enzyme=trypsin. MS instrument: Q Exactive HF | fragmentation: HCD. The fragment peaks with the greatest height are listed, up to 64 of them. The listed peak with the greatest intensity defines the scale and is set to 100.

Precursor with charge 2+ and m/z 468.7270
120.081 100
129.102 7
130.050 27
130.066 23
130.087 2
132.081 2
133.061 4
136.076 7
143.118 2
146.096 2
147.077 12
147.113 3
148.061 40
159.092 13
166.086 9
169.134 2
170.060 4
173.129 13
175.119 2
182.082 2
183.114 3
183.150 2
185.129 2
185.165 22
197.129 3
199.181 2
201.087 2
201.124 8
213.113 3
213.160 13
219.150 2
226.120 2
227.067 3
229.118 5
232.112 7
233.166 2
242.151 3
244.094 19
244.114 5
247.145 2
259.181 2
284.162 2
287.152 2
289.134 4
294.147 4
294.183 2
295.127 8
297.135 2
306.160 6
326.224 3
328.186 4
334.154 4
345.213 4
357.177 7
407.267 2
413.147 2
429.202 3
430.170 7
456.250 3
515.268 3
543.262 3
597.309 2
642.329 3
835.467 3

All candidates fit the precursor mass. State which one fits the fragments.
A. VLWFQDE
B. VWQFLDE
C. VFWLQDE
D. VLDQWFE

D
b and y ions with a match: 2 for A, 1 for B, 2 for C and 6 for D.

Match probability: 90%
Ion assignments:
120.081 immonium F
130.050 y1-H2O
148.061 y1
159.092 immonium W
185.165 a2
201.124 internal LD-CO
213.160 b2
229.118 internal LD
244.094 internal DQ
295.127 y2
306.160 internal WF-CO
328.186 b3
334.154 internal WF
357.177 internal LDQ
430.170 internal DQW
456.250 b4
642.329 b5